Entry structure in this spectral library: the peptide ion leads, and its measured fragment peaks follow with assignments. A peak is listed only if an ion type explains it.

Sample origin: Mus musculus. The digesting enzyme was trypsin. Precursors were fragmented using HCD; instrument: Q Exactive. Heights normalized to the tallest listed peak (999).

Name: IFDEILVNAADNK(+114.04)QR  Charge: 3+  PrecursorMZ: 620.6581
158.091 (I=61) = y(1)-NH3
175.118 (I=236) = y(1)
186.088 (I=57) = int NA
199.180 (I=99) = int IL-CO
213.159 (I=93) = int LV
214.118 (I=60) = int VN
217.081 (I=60) = int DE-CO
227.175 (I=120) = int IL
233.165 (I=620) = a(2)
245.076 (I=235) = int DE
261.159 (I=236) = b(2)
263.101 (I=98) = int FD
303.176 (I=101) = y(2)
358.159 (I=568) = int DEI
376.186 (I=89) = b(3)
392.143 (I=293) = int FDE
471.242 (I=215) = int DEIL
505.229 (I=338) = b(4)
618.313 (I=115) = b(5)
659.356 (I=310) = y(4)
774.386 (I=370) = y(5)
845.422 (I=640) = y(6)
916.455 (I=435) = y(7)
1013.474 (I=229) = y(8)-NH3
1030.501 (I=999) = y(8)
1129.568 (I=490) = y(9)
1225.636 (I=81) = y(10)-NH3
1242.649 (I=97) = y(10)
Est. probability: 0.99

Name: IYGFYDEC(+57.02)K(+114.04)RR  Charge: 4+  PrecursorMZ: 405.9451
120.081 (I=339) = Imm-F
136.076 (I=999) = Imm-Y
175.119 (I=102) = y(1)
221.091 (I=42) = int YG
249.159 (I=182) = a(2)
277.155 (I=97) = b(2)
334.176 (I=157) = b(3)
367.196 (I=67) = y(4) 2+
368.159 (I=17) = int YGF
422.715 (I=82) = y(5)-H2O 2+
431.718 (I=278) = y(5) 2+
480.226 (I=36) = y(6)-H2O 2+
480.721 (I=60) = y(6)-NH3 2+
489.232 (I=551) = y(6) 2+
561.761 (I=29) = y(7)-H2O 2+
562.251 (I=28) = y(7)-NH3 2+
570.764 (I=330) = y(7) 2+
664.296 (I=18) = y(9)-NH3 2+
672.808 (I=275) = y(9) 2+
Est. probability: 0.99

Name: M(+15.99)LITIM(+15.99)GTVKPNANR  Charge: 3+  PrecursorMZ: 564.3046
175.119 (I=34) = y(1)
187.144 (I=212) = int IT-CO
197.128 (I=132) = b(2)-CH4SO
215.139 (I=104) = int IT
233.132 (I=999) = a(2)
261.127 (I=378) = b(2)
310.212 (I=135) = b(3)-CH4SO
374.210 (I=302) = b(3)
478.767 (I=109) = y(9) 2+
520.286 (I=244) = y(10)-CH4SO 2+
542.970 (I=55) = p-CH4SO 3+
552.284 (I=303) = y(10) 2+
571.294 (I=774) = y(5)
576.828 (I=195) = y(11)-CH4SO 2+
608.824 (I=210) = y(11) 2+
627.351 (I=418) = y(12)-CH4SO 2+
659.349 (I=534) = y(12) 2+
683.892 (I=249) = y(13)-CH4SO 2+
699.390 (I=246) = y(6)
706.886 (I=50) = y(13)-H2O 2+
715.895 (I=428) = y(13) 2+
798.459 (I=124) = y(7)
899.503 (I=39) = y(8)
956.527 (I=288) = y(9)
1039.562 (I=162) = y(10)-CH4SO
1103.563 (I=104) = y(10)
Est. probability: 0.99

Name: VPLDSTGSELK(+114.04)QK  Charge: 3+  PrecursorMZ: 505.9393
129.102 (I=762) = y(1)-H2O
130.086 (I=202) = y(1)-NH3
147.113 (I=249) = y(1)
169.133 (I=287) = a(2)
197.128 (I=289) = b(2)
257.160 (I=271) = y(2)-H2O
258.144 (I=288) = y(2)-NH3
275.171 (I=361) = y(2)
315.699 (I=252) = y(4) 2+
326.170 (I=445) = int PLD
472.917 (I=208) = y(12) 3+
517.309 (I=999) = y(3)
613.368 (I=233) = y(4)-NH3
630.397 (I=640) = y(4)
739.362 (I=130) = b(8)-H2O
886.416 (I=255) = b(9)
903.481 (I=235) = y(7)
Est. probability: 0.99

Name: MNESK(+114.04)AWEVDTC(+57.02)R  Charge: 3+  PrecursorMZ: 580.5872
159.091 (I=510) = Imm-W
175.119 (I=144) = y(1)
216.098 (I=67) = int NE-CO
229.063 (I=124) = b(2)-NH3
244.092 (I=116) = int NE
246.090 (I=304) = b(2)
258.123 (I=89) = int AW
314.182 (I=89) = int K(+114.04)A
316.127 (I=38) = int WE
318.122 (I=63) = y(2)-NH3
335.148 (I=93) = y(2)
375.133 (I=121) = b(3)
401.214 (I=84) = int SK(+114.04)A
436.197 (I=660) = y(3)
530.257 (I=37) = int ESK(+114.04)A
551.224 (I=972) = y(4)
650.292 (I=999) = y(5)
761.323 (I=170) = y(6)-H2O
775.340 (I=112) = b(6)
779.333 (I=835) = y(6)
965.413 (I=497) = y(7)
1036.451 (I=327) = y(8)
Est. probability: 0.99

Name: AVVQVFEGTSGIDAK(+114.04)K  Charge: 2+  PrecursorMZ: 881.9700
143.118 (I=288) = a(2)
147.113 (I=123) = y(1)
171.112 (I=645) = b(2)
200.139 (I=124) = int VQ-CO
228.134 (I=999) = int VQ
270.180 (I=372) = b(3)
327.202 (I=255) = int VVQ
370.247 (I=81) = a(4)
381.212 (I=130) = b(4)-NH3
389.249 (I=294) = y(2)
398.238 (I=561) = b(4)
429.210 (I=115) = int DAK(+114.04)
460.287 (I=335) = y(3)
469.312 (I=95) = a(5)
480.281 (I=102) = b(5)-NH3
497.307 (I=231) = b(5)
575.317 (I=279) = y(4)
738.873 (I=126) = y(13)-NH3 2+
745.421 (I=210) = y(6)
832.452 (I=229) = y(7)
933.496 (I=155) = y(8)
972.514 (I=50) = y(9)-H2O
990.518 (I=677) = y(9)
1101.556 (I=128) = y(10)-H2O
1119.564 (I=347) = y(10)
1120.563 (I=398) = y(10) M+1
1248.624 (I=89) = y(11)-H2O
1266.632 (I=868) = y(11)
1267.631 (I=895) = y(11) M+1
1365.693 (I=330) = y(12)
1366.706 (I=387) = y(12) M+1
Est. probability: 0.99